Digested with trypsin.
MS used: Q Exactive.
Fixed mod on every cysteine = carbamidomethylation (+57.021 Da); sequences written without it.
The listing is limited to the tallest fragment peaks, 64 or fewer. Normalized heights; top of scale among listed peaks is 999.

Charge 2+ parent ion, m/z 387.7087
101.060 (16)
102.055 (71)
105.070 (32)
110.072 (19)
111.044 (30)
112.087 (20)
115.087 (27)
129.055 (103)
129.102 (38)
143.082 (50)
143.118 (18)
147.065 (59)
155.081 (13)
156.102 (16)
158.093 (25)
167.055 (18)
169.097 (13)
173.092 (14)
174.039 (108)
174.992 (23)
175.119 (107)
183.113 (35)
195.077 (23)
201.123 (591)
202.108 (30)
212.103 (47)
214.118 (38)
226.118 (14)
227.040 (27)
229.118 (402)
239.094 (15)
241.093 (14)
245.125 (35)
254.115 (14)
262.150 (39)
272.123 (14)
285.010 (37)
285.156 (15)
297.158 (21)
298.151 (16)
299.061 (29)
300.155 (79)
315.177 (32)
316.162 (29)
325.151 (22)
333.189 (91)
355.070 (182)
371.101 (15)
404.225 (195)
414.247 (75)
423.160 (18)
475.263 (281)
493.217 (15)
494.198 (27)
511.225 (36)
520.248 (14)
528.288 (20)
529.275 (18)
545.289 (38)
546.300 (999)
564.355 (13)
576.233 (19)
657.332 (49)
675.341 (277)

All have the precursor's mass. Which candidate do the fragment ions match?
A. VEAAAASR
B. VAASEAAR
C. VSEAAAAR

Chosen: A (VEAAAASR). Matches among the b and y ions: 9 for A, 2 for B and 2 for C.

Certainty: firm
Fragment matches:
175.119  y1
262.150  y2
333.189  y3
404.225  y4
475.263  y5
546.300  y6
675.341  y7
229.118  b2
300.155  b3
158.093  y1-NH3
245.125  y2-NH3
315.177  y3-H2O
316.162  y3-NH3
528.288  y6-H2O
529.275  y6-NH3
657.332  y7-H2O
201.123  a2
115.087  int(AA-CO)
143.082  int(AA)
214.118  int(AAA)
254.115  int(EAA-H2O)
272.123  int(EAA)
285.156  int(AAAA)
102.055  E immonium
112.087  R-NH3 immonium